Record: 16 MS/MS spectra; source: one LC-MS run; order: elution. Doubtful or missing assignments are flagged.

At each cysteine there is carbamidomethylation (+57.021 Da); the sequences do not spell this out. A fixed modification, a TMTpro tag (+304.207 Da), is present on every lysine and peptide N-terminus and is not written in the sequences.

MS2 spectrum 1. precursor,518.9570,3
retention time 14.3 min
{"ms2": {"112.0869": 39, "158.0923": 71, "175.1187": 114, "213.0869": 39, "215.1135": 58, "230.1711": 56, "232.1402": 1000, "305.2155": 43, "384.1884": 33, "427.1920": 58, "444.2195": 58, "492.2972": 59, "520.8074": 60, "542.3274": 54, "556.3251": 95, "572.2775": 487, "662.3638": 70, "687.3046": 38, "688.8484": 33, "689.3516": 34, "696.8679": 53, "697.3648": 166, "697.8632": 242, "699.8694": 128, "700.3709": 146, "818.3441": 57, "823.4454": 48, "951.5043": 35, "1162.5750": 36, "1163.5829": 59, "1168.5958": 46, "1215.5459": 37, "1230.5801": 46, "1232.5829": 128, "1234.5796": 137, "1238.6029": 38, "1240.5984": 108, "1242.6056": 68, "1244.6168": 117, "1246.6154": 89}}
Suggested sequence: KMDGAPDGR
Estimated confidence: near certain, 99%
PTMs: only the fixed ones
Molecular formula: C53[13C]14H113N15[15N]4O20S
Monoisotopic mass: 1553.8481 Da
Protein: SWI/SNF-related matrix-associated actin-dependent regulator of chromatin subfamily A member 5 (SMARCA5, O60264)
Protein positions: 1036-1044
Measured neutral mass: 1553.849 Da
Fragment annotation: y1 (175.1187); y2 (232.1402); y4 (444.2195); y6 (572.2775); y7 (687.3046); y8 (818.3441); b3²⁺ (492.2972); b4²⁺ (520.8074); b5²⁺ (556.3251); b7²⁺ (662.3638); y1-NH3 (158.0923); y2-NH3 (215.1135); y4-NH3 (427.1920); int(PD) (213.0869); imm R-NH3 (112.0869); cleaved tag (305.2155)

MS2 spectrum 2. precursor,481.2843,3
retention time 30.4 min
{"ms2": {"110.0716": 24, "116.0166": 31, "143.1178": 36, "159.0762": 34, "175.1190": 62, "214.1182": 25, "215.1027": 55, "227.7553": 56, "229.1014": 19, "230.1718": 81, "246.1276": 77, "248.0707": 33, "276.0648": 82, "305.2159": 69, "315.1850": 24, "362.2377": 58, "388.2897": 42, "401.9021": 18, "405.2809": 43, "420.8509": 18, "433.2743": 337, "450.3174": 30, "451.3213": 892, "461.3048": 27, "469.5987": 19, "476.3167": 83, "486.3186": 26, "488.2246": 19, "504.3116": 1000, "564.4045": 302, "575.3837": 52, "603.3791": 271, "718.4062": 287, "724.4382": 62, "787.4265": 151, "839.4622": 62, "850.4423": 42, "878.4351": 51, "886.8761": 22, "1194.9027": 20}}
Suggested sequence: GAAVDCLK
Estimated confidence: near certain, 99%
PTMs: only the fixed ones
Molecular formula: C50[13C]14H110N12[15N]4O18S
Monoisotopic mass: 1440.8256 Da
Protein: Ankyrin repeat domain-containing protein 16 (ANKRD16, Q6P6B7)
Protein positions: 94-101
Measured neutral mass: 1440.831 Da
Fragment annotation: y1 (451.3213); y2 (564.4045); y3 (724.4382); y4 (839.4622); b1 (362.2377); b2 (433.2743); b3 (504.3116); b4 (603.3791); b5 (718.4062); b6 (878.4351); a2 (405.2809); a3 (476.3167); a4 (575.3837); a6 (850.4423); int(VD) (215.1027); int(DC-CO) (248.0707); int(DC) (276.0648); cleaved tag (305.2159)

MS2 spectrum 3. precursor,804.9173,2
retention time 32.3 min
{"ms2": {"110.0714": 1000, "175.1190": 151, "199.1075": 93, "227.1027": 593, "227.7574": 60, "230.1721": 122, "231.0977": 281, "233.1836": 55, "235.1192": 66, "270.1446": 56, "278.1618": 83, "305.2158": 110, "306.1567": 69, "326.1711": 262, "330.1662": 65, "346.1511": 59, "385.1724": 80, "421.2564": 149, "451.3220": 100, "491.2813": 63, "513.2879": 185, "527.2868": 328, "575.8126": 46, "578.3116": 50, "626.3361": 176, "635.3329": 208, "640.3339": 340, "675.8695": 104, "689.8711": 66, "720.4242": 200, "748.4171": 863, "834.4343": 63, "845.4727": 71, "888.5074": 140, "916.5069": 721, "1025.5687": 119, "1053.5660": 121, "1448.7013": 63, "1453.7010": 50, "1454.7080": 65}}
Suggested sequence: GESGLPAHPEVPD
Estimated confidence: near certain, 99%
PTMs: only the fixed ones
Molecular formula: C64[13C]7H110N16[15N]2O24
Monoisotopic mass: 1607.8116 Da
Protein: LIM domain kinase 1 (LIMK1, P53667)
Protein positions: 635-647
Measured neutral mass: 1607.820 Da
Fragment annotation: y2 (231.0977); y3 (330.1662); b2 (491.2813); b3 (578.3116); b4 (635.3329); b5 (748.4171); b6 (845.4727); b7 (916.5069); b8 (1053.5660); b8²⁺ (527.2868); b9²⁺ (575.8126); b10²⁺ (640.3339); b11²⁺ (689.8711); a5 (720.4242); a7 (888.5074); a8 (1025.5687); int(PE-CO) (199.1075); int(PE) (227.1027); int(HP) (235.1192); int(PAH) (306.1567); int(PEV) (326.1711); imm H (110.0714); cleaved tag (305.2158)

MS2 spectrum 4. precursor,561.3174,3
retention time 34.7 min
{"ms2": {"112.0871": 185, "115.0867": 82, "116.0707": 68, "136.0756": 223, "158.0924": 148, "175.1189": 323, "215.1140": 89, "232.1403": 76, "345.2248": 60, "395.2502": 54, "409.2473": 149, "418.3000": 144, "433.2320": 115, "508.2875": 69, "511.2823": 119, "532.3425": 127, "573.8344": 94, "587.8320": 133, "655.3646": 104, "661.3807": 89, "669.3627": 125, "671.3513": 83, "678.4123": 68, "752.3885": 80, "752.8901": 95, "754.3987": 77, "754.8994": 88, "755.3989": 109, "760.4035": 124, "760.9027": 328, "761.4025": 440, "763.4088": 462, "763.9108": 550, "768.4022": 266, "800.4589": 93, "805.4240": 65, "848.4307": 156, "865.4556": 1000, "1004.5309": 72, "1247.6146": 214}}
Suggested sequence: INERPPYYLGR
Estimated confidence: near certain, 99%
PTMs: only the fixed ones
Molecular formula: C71[13C]7H121N19[15N]2O20
Monoisotopic mass: 1680.9272 Da
Protein: tRNA-dihydrouridine(47) synthase [NAD(P)(+)]-like (DUS3L, Q96G46)
Protein positions: 598-608
Measured neutral mass: 1680.930 Da
Fragment annotation: y1 (175.1189); y2 (232.1403); y3 (345.2248); y4 (508.2875); y5 (671.3513); y6 (768.4022); y7 (865.4556); y7²⁺ (433.2320); y8²⁺ (511.2823); b1 (418.3000); b2 (532.3425); b3 (661.3807); b4²⁺ (409.2473); b7²⁺ (587.8320); b8²⁺ (669.3627); y1-NH3 (158.0924); y2-NH3 (215.1140); y7-NH3 (848.4307); y8-NH3 (1004.5309); y10-NH3 (1247.6146); b4-NH3 (800.4589); imm R-NH3 (112.0871); imm Y (136.0756)

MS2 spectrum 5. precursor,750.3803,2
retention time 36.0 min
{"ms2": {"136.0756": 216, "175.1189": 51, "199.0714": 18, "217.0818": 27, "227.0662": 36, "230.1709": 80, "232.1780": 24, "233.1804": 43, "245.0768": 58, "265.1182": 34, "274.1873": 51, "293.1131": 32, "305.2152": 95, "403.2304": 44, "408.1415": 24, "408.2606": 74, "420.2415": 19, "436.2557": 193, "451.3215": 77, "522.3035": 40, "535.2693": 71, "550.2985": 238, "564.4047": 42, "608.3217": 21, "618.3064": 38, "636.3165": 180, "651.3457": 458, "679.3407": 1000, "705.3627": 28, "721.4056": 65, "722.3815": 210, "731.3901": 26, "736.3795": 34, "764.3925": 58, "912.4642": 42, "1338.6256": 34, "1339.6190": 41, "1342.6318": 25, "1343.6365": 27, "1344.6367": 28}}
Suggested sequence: NTTDFVDEVR
Estimated confidence: very likely, 90%
PTMs: only the fixed ones
Molecular formula: C58[13C]7H103N15[15N]2O23
Monoisotopic mass: 1498.7588 Da
Protein: Ribonuclease P protein subunit p38 (RPP38, P78345)
Protein positions: 185-194
Measured neutral mass: 1498.746 Da
Fragment annotation: y1 (175.1189); y2 (274.1873); y3 (403.2304); y6 (764.3925); b4 (736.3795); cleaved tag (305.2152)

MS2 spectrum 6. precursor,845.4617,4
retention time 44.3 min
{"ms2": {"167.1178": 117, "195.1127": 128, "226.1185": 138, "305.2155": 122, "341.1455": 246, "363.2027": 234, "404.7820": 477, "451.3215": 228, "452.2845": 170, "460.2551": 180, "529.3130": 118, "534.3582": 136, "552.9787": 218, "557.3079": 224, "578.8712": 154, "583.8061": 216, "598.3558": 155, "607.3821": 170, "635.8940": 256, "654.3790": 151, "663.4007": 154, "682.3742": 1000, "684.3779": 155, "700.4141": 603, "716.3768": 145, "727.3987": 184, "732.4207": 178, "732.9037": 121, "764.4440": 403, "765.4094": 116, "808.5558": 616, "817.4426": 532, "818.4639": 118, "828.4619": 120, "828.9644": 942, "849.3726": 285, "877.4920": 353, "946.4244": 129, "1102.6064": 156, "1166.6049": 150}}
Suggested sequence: AKPPPGGGEQEPPPPPAPQDVEM[+15.9949]K
Estimated confidence: near certain, 99%
PTMs: oxidation on M23
Molecular formula: C132[13C]21H243N31[15N]6O45S
Monoisotopic mass: 3377.8111 Da
Protein: 26S proteasome non-ATPase regulatory subunit 3 (PSMD3, O43242)
Protein positions: 15-38
Measured neutral mass: 3377.818 Da
Fragment annotation: y1 (451.3215); y2 (598.3558); y3 (727.3987); y7 (1166.6049); y7²⁺ (583.8061); y10²⁺ (716.3768); b2 (808.5558); b2²⁺ (404.7820); b6²⁺ (578.8712); b7²⁺ (607.3821); b8²⁺ (635.8940); b9²⁺ (700.4141); b10²⁺ (764.4440); b11²⁺ (828.9644); b12²⁺ (877.4920); y2-CH4SO (534.3582); y3-CH4SO (663.4007); y7-CH4SO (1102.6064); y10-CH4SO²⁺ (684.3779); int(PP-CO) (167.1178); int(PP) (195.1127); int(PQ) (226.1185); int(PQD) (341.1455); int(PPPA) (363.2027); int(PPPPA) (460.2551); int(PPPPPA) (557.3079); cleaved tag (305.2155)

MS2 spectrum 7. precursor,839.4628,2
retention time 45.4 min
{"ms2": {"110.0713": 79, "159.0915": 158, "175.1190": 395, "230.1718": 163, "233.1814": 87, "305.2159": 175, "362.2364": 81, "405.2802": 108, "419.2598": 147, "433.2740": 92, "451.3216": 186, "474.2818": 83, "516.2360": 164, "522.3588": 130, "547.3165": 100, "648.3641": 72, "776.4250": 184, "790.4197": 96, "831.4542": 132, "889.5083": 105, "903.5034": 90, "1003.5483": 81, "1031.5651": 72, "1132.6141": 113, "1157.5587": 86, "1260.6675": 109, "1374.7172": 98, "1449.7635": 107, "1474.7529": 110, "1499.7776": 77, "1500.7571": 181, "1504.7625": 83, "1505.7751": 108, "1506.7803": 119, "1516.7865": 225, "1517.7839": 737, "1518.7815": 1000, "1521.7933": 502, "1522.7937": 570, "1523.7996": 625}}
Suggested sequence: GAFGEQFDAK
Estimated confidence: likely, 70%
Also possible: QNQRALNRAM[+15.9949]R - long shot, 10%
More than one sequence is compatible with the scan.
Measured neutral mass: 1676.911 Da
Fragment annotation (top candidate): y1 (451.3216); y2 (522.3588); b1 (362.2364); b2 (433.2740); a2 (405.2802); cleaved tag (305.2159)

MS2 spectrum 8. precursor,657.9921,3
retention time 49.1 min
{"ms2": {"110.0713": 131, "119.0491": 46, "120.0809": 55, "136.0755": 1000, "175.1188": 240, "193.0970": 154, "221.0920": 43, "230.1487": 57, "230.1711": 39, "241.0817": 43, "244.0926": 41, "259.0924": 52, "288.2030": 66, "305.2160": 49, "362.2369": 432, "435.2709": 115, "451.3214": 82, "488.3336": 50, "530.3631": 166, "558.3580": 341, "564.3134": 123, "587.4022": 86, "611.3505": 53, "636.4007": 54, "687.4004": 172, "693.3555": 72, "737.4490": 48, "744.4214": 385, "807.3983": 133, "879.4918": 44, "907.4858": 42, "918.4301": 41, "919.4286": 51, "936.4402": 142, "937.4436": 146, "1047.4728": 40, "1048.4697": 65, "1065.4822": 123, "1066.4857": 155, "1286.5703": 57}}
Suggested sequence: GPVEGYEENEEFLR
Estimated confidence: near certain, 99%
PTMs: only the fixed ones
Molecular formula: C81[13C]7H131N19[15N]2O30
Monoisotopic mass: 1970.9546 Da
Protein: Multifunctional methyltransferase subunit TRM112-like protein (TRMT112, Q9UI30)
Protein positions: 69-82
Measured neutral mass: 1970.954 Da
Fragment annotation: y1 (175.1188); y2 (288.2030); y3 (435.2709); y4 (564.3134); y5 (693.3555); y6 (807.3983); y7 (936.4402); y8 (1065.4822); b1 (362.2369); b3 (558.3580); b4 (687.4004); b5 (744.4214); b6 (907.4858); y7-H2O (918.4301); y8-H2O (1047.4728); a3 (530.3631); a6 (879.4918); int(GY-CO) (193.0970); int(GY) (221.0920); int(EE-H2O) (241.0817); int(EN) (244.0926); int(EE) (259.0924); imm F (120.0809); imm Y (136.0755); cleaved tag (305.2160); y7 isotope (937.4436); y8 isotope (1066.4857)

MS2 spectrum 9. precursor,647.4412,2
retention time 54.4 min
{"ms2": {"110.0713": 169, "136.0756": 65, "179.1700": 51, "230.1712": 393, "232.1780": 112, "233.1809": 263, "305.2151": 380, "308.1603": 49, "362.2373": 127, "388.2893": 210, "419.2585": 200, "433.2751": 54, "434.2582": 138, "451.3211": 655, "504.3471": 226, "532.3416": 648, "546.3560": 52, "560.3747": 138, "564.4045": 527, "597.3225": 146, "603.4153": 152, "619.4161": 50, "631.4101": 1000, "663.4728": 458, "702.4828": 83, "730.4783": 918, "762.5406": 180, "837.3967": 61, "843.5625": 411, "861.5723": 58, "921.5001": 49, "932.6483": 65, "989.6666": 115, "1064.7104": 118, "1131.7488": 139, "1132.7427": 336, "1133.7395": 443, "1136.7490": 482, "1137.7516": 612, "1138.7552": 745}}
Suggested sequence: GGLVVLK
Estimated confidence: near certain, 99%
PTMs: only the fixed ones
Molecular formula: C48[13C]14H110N10[15N]4O14
Monoisotopic mass: 1292.8677 Da
Protein: Polypeptide N-acetylgalactosaminyltransferase 11 (GALNT11, Q8NCW6)
Protein positions: 504-510
Measured neutral mass: 1292.868 Da
Fragment annotation: y1 (451.3211); y2 (564.4045); y3 (663.4728); y4 (762.5406); y6 (932.6483); b1 (362.2373); b2 (419.2585); b3 (532.3416); b4 (631.4101); b5 (730.4783); b6 (843.5625); a3 (504.3471); a4 (603.4153); a5 (702.4828); cleaved tag (305.2151)

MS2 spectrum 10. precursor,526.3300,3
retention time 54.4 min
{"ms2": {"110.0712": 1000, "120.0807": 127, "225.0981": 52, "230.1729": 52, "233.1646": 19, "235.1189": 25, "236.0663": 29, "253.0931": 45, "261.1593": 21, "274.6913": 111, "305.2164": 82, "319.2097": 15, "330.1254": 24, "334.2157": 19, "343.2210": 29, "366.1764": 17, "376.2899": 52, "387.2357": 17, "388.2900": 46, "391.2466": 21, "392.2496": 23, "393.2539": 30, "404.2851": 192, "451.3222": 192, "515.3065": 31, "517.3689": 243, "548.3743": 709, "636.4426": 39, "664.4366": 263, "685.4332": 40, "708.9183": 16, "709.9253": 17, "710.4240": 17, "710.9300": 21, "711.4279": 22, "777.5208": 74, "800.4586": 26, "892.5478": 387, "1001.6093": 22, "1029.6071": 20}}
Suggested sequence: VLFLDHPK
Estimated confidence: near certain, 99%
PTMs: only the fixed ones
Molecular formula: C63[13C]14H123N13[15N]4O17
Monoisotopic mass: 1575.9634 Da
Protein: RNA exonuclease 4 (REXO4, Q9GZR2)
Protein positions: 334-341
Measured neutral mass: 1575.968 Da
Fragment annotation: y1 (451.3222); y2 (548.3743); y2²⁺ (274.6913); y3 (685.4332); y3²⁺ (343.2210); y4 (800.4586); b1 (404.2851); b2 (517.3689); b3 (664.4366); b4 (777.5208); b5 (892.5478); b6 (1029.6071); b6²⁺ (515.3065); a1 (376.2899); a3 (636.4426); a6 (1001.6093); int(DH-CO) (225.0981); int(LF-CO) (233.1646); int(HP) (235.1189); int(DH) (253.0931); int(LF) (261.1593); int(LDH) (366.1764); imm H (110.0712); imm F (120.0807); cleaved tag (305.2164)

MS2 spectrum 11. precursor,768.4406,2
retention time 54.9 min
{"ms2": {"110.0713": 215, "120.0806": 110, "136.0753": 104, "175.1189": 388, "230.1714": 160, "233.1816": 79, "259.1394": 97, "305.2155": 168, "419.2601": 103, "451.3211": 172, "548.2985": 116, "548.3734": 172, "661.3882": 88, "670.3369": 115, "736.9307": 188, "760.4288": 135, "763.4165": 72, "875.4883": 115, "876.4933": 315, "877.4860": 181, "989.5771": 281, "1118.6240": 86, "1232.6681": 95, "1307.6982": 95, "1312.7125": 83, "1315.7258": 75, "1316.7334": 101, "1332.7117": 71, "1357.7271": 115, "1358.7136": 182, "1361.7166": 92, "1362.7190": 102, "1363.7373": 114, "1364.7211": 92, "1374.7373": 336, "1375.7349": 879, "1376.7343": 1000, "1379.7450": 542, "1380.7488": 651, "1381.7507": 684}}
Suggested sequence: NELSGALTGLTR
Estimated confidence: very likely, 90%
PTMs: only the fixed ones
Molecular formula: C59[13C]7H115N17[15N]2O22
Monoisotopic mass: 1534.8640 Da
Protein: Threonine--tRNA ligase 1, cytoplasmic (TARS1, P26639)
Protein positions: 443-454
Measured neutral mass: 1534.867 Da
Fragment annotation: y1 (175.1189); y9 (875.4883); b1 (419.2601); b2 (548.2985); b3 (661.3882); b7 (989.5771); y2-NH3 (259.1394); cleaved tag (305.2155)

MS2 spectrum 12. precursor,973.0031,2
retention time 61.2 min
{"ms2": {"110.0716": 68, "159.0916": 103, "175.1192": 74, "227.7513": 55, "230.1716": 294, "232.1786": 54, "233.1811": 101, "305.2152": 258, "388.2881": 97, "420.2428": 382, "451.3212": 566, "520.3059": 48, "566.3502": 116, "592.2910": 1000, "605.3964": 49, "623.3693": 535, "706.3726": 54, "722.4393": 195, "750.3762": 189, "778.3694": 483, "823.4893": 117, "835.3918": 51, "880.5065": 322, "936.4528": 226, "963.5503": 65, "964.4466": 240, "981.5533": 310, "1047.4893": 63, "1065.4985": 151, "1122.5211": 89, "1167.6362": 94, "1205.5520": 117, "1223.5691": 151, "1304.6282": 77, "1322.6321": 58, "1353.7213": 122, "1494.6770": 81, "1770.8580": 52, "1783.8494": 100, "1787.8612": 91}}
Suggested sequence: DGDWWTGTVGDK
Estimated confidence: near certain, 99%
PTMs: only the fixed ones
Molecular formula: C75[13C]14H131N17[15N]4O27
Monoisotopic mass: 1943.9874 Da
Protein: Intersectin-1 (ITSN1, Q15811)
Protein positions: 1035-1046
Measured neutral mass: 1943.992 Da
Fragment annotation: y1 (451.3212); y2 (566.3502); y3 (623.3693); y4 (722.4393); y5 (823.4893); y6 (880.5065); y7 (981.5533); y8 (1167.6362); y9 (1353.7213); b1 (420.2428); b3 (592.2910); b4 (778.3694); b5 (964.4466); b6 (1065.4985); b7 (1122.5211); b8 (1223.5691); b9 (1322.6321); b11 (1494.6770); y7-H2O (963.5503); b6-H2O (1047.4893); b8-H2O (1205.5520); b9-H2O (1304.6282); a4 (750.3762); a5 (936.4528); imm W (159.0916); cleaved tag (305.2152)

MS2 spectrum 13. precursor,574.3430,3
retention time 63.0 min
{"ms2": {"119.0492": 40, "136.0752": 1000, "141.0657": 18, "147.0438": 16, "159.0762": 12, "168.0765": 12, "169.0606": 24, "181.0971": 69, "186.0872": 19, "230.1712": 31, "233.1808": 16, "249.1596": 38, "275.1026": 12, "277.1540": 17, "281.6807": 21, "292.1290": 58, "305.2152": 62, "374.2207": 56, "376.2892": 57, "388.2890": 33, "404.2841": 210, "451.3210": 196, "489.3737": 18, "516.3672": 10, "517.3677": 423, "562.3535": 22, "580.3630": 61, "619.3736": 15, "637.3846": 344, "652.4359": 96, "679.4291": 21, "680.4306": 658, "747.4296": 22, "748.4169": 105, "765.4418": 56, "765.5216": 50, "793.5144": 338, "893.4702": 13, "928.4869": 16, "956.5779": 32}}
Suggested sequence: VLYLYQGEK
Estimated confidence: near certain, 99%
PTMs: only the fixed ones
Molecular formula: C69[13C]14H131N13[15N]4O21
Monoisotopic mass: 1720.0057 Da
Protein: Constitutive coactivator of peroxisome proliferator-activated receptor gamma (FAM120B, Q96EK7)
Protein positions: 274-282
Measured neutral mass: 1720.007 Da
Fragment annotation: y1 (451.3210); y2 (580.3630); y3 (637.3846); y4 (765.4418); b1 (404.2841); b2 (517.3677); b3 (680.4306); b4 (793.5144); b5 (956.5779); y2-H2O (562.3535); y2-H2O²⁺ (281.6807); y3-H2O (619.3736); y4-H2O (747.4296); y4-NH3 (748.4169); y4-H2O²⁺ (374.2207); a1 (376.2892); a2 (489.3737); a3 (652.4359); a4 (765.5216); int(QG) (186.0872); int(LY-CO) (249.1596); int(LY) (277.1540); int(YQ) (292.1290); imm Y (136.0752); cleaved tag (305.2152)

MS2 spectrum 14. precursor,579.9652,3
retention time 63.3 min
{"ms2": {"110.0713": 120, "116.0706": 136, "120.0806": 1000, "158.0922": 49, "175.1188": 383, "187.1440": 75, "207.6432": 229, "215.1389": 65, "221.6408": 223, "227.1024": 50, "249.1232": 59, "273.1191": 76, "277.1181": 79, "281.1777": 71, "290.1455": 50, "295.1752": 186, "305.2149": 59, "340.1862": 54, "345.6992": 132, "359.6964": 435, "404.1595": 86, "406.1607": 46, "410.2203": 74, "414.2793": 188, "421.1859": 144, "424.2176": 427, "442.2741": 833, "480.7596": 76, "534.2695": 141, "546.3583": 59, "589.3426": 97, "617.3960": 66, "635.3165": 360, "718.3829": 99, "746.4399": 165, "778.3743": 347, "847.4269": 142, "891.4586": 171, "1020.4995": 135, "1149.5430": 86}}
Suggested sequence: FHEEILPMFDR
Estimated confidence: likely, 65%
Also possible: HFEEILPMFDR - long shot, 20%
The peaks leave doubt about the order of one residue pair.
Measured neutral mass: 1736.874 Da
Fragment annotation (top candidate): y1 (175.1188); y2 (290.1455); b2 (589.3426); b2²⁺ (295.1752); b3 (718.3829); b3²⁺ (359.6964); b4 (847.4269); b4²⁺ (424.2176); b5²⁺ (480.7596); y1-NH3 (158.0922); y2-NH3 (273.1191); imm H (110.0713); imm F (120.0806); cleaved tag (305.2149)

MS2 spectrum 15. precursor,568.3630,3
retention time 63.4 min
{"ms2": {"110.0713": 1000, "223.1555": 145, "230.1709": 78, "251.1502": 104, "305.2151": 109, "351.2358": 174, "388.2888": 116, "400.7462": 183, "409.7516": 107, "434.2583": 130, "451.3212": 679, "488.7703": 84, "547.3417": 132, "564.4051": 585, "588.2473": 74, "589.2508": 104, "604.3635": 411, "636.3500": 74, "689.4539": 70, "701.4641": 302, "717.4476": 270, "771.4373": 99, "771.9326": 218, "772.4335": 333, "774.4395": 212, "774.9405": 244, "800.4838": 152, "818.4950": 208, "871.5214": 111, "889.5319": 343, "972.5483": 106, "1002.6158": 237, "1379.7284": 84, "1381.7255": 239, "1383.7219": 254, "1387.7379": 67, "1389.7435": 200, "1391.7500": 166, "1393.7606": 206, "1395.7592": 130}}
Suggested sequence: ELGITALHIK
Estimated confidence: near certain, 99%
PTMs: only the fixed ones
Molecular formula: C66[13C]14H137N15[15N]4O20
Monoisotopic mass: 1702.0638 Da
Protein: Small ribosomal subunit protein uS11 (RPS14, P62263)
Protein positions: 87-96
Measured neutral mass: 1702.067 Da
Fragment annotation: y1 (451.3212); y2 (564.4051); y3 (701.4641); y3²⁺ (351.2358); b1 (434.2583); b2 (547.3417); b3 (604.3635); b4 (717.4476); b5 (818.4950); b6 (889.5319); b7 (1002.6158); b5-H2O (800.4838); b6-H2O (871.5214); a4 (689.4539); int(LH-CO) (223.1555); int(LH) (251.1502); imm H (110.0713); cleaved tag (305.2151)

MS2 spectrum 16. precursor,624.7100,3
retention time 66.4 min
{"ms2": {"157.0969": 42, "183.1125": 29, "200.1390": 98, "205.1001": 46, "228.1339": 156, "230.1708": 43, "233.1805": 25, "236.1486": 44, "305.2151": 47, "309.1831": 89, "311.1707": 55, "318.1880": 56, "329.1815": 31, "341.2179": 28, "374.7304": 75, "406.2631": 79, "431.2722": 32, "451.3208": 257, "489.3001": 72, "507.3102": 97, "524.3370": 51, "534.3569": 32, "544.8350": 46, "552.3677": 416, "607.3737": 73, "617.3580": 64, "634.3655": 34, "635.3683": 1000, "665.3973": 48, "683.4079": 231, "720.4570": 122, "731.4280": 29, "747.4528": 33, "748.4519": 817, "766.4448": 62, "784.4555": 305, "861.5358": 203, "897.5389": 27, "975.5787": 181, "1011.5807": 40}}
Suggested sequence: TTQIINITMTK
Estimated confidence: near certain, 99%
PTMs: only the fixed ones
Molecular formula: C70[13C]14H148N16[15N]4O24S
Monoisotopic mass: 1871.1047 Da
Protein: Nuclear mitotic apparatus protein 1 (NUMA1, Q14980)
Protein positions: 1811-1821
Measured neutral mass: 1871.108 Da
Fragment annotation: y1 (451.3208); y2 (552.3677); y3 (683.4079); y4 (784.4555); y5 (897.5389); y6 (1011.5807); b1 (406.2631); b2 (507.3102); b3 (635.3683); b4 (748.4519); b5 (861.5358); b6 (975.5787); y2-H2O (534.3569); y3-H2O (665.3973); y4-H2O (766.4448); b2-H2O (489.3001); b3-H2O (617.3580); b4-NH3 (731.4280); a3 (607.3737); a4 (720.4570); int(IN-CO) (200.1390); int(IN) (228.1339); int(NIT-H2O) (311.1707); int(NIT) (329.1815); int(IIN) (341.2179); cleaved tag (305.2151)

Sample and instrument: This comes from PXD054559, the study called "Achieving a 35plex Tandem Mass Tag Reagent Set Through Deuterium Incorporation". The sample is from Homo sapiens. Recorded for this sample: material: cells. Digestion enzyme: trypsin. The peptide ions were fragmented by HCD.